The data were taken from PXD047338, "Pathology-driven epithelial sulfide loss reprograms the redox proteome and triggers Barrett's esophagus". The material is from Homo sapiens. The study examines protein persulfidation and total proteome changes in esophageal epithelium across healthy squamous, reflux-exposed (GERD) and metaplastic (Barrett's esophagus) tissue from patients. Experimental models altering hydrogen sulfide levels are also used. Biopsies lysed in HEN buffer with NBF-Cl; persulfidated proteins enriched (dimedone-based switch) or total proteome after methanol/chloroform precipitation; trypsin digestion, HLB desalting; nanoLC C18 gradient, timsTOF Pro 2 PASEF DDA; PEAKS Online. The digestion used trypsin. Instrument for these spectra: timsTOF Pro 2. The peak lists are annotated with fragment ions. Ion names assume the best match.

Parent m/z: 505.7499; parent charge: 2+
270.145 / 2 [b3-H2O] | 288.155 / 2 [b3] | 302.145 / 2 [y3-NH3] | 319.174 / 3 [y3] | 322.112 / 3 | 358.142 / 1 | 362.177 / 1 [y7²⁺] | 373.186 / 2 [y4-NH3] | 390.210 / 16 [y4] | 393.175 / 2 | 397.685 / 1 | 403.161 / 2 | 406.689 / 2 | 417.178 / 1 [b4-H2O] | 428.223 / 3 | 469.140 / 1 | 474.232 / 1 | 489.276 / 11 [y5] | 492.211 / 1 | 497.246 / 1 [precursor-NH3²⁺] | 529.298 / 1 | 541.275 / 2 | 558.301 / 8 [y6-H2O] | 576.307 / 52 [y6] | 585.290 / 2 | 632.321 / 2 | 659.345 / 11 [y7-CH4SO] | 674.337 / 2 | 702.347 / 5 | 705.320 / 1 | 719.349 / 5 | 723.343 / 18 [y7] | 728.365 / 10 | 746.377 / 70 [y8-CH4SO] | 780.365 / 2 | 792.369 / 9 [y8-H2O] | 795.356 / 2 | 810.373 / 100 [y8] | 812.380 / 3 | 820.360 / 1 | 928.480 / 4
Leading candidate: SISM(+15.99)SVAGSR
Confidence: high, 99%
PTMs: oxidation on M4
Chemical formula: C39H71N13O16S
Calculated mass: 1009.4862 Da
Error: -1.0 ppm
Explained intensity: 84%
Bonds covered: 6 of 9
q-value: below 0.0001
Protein: Keratin, type II cytoskeletal 4 (KRT4, P19013)
Position in protein: 60-69
Species: Homo sapiens
Order taken from the database: S1-I2, G8-R10